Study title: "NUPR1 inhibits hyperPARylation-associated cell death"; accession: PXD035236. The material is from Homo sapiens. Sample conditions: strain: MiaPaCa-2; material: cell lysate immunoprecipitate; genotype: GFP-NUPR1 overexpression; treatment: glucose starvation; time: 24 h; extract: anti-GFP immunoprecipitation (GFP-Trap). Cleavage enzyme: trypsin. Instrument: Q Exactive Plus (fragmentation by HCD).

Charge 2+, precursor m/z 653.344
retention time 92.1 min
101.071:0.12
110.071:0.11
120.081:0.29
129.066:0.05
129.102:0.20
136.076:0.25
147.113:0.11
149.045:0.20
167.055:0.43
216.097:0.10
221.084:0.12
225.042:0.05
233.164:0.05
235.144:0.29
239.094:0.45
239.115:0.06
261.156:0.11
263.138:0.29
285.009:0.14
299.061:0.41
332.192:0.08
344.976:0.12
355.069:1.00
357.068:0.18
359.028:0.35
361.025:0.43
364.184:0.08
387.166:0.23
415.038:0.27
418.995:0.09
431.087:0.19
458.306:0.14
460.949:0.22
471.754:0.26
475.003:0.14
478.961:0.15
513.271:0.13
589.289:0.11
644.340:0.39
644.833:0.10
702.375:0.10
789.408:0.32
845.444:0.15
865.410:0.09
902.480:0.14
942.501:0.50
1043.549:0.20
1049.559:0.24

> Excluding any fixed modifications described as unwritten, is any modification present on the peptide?
No modifications to list.

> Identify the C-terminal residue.
Lysine, K.

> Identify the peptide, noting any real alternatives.
QQFLSLEQANK
Confidence in the match: 0.99

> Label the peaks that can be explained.
y1 147.11
y2 261.16
y3 332.19
y5 589.29
y6 702.38
y7 789.41
y9 1049.56
y1-18 129.10
b2-18 239.12
b3-17 387.17
a1 101.07
parent-18(2+) 644.34
parent-17(2+) 644.83
imm(F) 120.08